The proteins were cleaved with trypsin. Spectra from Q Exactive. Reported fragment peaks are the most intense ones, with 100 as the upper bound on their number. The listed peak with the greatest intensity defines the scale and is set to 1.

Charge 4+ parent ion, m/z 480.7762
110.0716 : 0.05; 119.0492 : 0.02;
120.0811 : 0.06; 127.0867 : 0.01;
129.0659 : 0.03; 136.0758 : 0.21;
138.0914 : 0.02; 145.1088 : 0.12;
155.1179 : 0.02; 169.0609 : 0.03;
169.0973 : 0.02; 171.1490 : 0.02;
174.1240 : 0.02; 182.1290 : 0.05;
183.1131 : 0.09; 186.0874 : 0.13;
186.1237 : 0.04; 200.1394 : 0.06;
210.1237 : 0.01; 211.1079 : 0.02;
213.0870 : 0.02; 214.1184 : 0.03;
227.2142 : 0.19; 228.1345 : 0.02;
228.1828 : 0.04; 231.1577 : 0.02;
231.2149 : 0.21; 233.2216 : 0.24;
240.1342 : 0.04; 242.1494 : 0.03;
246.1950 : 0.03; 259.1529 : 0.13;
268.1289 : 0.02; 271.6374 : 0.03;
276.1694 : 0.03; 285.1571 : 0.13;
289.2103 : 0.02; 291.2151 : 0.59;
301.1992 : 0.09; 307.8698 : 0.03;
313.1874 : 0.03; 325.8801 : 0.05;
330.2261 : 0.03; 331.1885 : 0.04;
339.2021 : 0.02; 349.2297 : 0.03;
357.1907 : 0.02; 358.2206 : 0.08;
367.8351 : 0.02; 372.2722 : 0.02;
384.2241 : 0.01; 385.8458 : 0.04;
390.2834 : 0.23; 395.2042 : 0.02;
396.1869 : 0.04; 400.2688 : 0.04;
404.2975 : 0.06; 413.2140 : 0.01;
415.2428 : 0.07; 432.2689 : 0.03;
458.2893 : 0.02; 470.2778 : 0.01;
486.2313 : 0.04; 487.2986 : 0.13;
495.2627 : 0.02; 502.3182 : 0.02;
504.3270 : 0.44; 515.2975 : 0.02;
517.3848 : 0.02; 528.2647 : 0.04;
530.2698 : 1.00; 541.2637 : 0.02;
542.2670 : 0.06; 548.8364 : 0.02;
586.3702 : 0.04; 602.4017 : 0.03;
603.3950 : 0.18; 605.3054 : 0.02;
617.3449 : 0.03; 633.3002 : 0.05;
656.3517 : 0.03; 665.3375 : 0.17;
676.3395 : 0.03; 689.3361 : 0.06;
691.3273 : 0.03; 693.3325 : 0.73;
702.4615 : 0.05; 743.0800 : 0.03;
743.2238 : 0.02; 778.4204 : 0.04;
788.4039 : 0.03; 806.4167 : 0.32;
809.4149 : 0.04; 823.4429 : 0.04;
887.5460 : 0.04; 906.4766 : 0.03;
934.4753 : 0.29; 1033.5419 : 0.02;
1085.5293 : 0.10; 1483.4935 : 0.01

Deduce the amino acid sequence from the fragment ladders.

The 4+ precursor ion, m/z 480.7762, has neutral mass 1919.076 Da.

Here is the y series, read from the C-terminus and starting from water plus a proton (19.018):
y1 291.2151: +272.1973 = K(+144.10)
y2 390.2834: +99.0683 = V
y3 504.3270: +114.0436 = N
y4 603.3950: +99.0680 = V
y5 702.4615: +99.0665 = V
y7 887.5460: +185.0845 = a gap consistent with A + N, or G + Q
What remains between the final y ion and the whole peptide (MH+)? 1032.54 = unidentified residues

b-ion ladder, read starting at the N-terminus, from a single proton (1.007):
b1 259.1529: +258.1456 = N with the terminal +144.10
b2 358.2206: +99.0677 = V
b3 415.2428: +57.0222 = G
b4 530.2698: +115.0270 = D
b5 693.3325: +163.0627 = Y
b6 806.4167: +113.0842 = L/I
b7 934.4753: +128.0586 = Q
b8 1033.5419: +99.0666 = V

Putting the steps together: (+144.10)-NVGDYLQV{185.0845}VVNVK(+144.10). This is not a full sequence. L is written for L/I.

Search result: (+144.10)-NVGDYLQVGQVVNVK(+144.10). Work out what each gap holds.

GQ accounts for the 185.0845 gap (calc. 185.080).
The peptide's calculated mass is 1919.072 Da.

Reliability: high
Peaks accounted for:
136.0758 → immonium Y
145.1088 → tag ion
186.0874 → internal-GQ
186.1237 → internal-VN-28
200.1394 → internal-QV-28
214.1184 → internal-VN
228.1345 → internal-QV
231.1577 → a1
242.1494 → internal-LQ
259.1529 → b1
285.1571 → internal-QVG
291.2151 → y1
313.1874 → internal-VVN
330.2261 → a2
358.2206 → b2
372.2722 → y2-18
384.2241 → internal-VGQV
390.2834 → y2
413.2140 → internal-QVGQ
415.2428 → b3
487.2986 → y3-17
504.3270 → y3
530.2698 → b4
586.3702 → y4-17
603.3950 → y4
665.3375 → a5
693.3325 → b5
702.4615 → y5
778.4204 → a6
788.4039 → b6-18
806.4167 → b6
887.5460 → y7
906.4766 → a7
934.4753 → b7
1033.5419 → b8